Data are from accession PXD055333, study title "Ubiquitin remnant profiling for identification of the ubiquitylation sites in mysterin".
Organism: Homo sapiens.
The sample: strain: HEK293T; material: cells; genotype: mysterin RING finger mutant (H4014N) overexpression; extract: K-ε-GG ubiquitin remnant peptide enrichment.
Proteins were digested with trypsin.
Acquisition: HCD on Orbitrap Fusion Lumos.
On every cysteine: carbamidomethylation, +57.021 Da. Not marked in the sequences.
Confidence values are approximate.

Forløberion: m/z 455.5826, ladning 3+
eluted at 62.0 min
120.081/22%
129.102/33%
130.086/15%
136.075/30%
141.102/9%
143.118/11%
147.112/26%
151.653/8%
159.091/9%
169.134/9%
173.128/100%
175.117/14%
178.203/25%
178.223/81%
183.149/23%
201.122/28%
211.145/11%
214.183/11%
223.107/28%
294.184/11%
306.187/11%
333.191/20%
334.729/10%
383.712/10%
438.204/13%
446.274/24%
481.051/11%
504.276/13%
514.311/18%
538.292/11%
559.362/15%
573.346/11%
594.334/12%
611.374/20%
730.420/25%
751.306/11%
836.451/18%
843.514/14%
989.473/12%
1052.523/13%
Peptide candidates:
#1 SLLSQNK[GG]FWK [probable, 90%]
Modified residues: a diglycine remnant of ubiquitin on K7
Elemental formula: C63H97N17O17
Calculated monoisotopic mass: 1363.7248 Da
Intensity explained: 34%
Protein: E3 ubiquitin-protein ligase listerin (LTN1, O94822)
Position in protein: 253-262
Species: Homo sapiens
Precursor neutral mass: 1363.726 Da
Order not shown by the fragments: S1-L2, L3-Q5, N6-F8
Ion assignments:
ion	m/z
imm F	120.081
y1-18	129.102
y1-17	130.086
y1	147.112
imm W	159.091
a2	173.128
b2	201.122
y2	333.191
y5	836.451